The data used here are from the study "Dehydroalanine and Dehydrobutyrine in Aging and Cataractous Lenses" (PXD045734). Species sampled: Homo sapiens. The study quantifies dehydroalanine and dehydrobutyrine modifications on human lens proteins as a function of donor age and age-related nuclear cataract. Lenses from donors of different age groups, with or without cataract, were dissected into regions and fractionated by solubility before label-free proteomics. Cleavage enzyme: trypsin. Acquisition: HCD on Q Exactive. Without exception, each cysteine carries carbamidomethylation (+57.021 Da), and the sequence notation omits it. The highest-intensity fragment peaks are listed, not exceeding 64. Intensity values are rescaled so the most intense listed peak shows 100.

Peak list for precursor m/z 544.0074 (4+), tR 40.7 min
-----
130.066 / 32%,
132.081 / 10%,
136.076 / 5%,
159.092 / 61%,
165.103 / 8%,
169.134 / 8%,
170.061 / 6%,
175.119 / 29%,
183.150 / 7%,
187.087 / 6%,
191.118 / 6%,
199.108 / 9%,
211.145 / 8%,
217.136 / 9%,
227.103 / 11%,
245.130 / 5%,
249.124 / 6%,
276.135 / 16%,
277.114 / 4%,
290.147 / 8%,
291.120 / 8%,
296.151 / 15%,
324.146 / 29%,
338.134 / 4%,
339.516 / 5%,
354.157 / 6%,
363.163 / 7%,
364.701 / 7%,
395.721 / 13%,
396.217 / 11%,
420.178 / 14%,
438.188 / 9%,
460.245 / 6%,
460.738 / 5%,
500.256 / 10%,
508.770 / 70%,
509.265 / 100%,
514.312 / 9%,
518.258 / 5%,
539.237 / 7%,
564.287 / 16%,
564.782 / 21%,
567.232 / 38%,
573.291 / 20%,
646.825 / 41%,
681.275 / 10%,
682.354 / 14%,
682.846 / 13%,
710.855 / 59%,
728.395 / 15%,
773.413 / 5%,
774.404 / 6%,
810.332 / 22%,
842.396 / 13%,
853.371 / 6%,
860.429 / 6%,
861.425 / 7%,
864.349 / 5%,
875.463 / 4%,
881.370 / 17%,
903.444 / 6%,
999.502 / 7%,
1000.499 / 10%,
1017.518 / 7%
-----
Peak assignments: 175.119 -> y1, 395.721 -> y6^2, 460.245 -> y7^2, 508.770 -> y8^2, 339.516 -> y8^3, 573.291 -> y9^2, 646.825 -> y10^2, 710.855 -> y12^2, 324.146 -> b2, 438.188 -> b3, 567.232 -> b4, 810.332 -> b6, 881.370 -> b7, 514.312 -> y4-NH3, 773.413 -> y6-NH3, 999.502 -> y8-NH3, 500.256 -> y8-NH3^2, 564.287 -> y9-H2O^2, 564.782 -> y9-NH3^2, 420.178 -> b3-H2O, 864.349 -> b7-NH3, 296.151 -> a2, 539.237 -> a4, 853.371 -> a7, 199.108 -> internal-Q(deam)P-CO, 227.103 -> internal-Q(deam)P, 276.135 -> internal-GAF, 159.092 -> imm(W)
Assignment: HWNEWGAFQ(deam)PQ(deam)MQSLRR (prob. 55%); HWNEWGAFQPQ(deam)MQ(deam)SLRR (prob. 35%); HWNEWGAFQ(deam)PQMQ(deam)SLRR (prob. 5%)
The peaks do not settle the modification site.
Taxon: Homo sapiens
Neutral mass: 2172.000 Da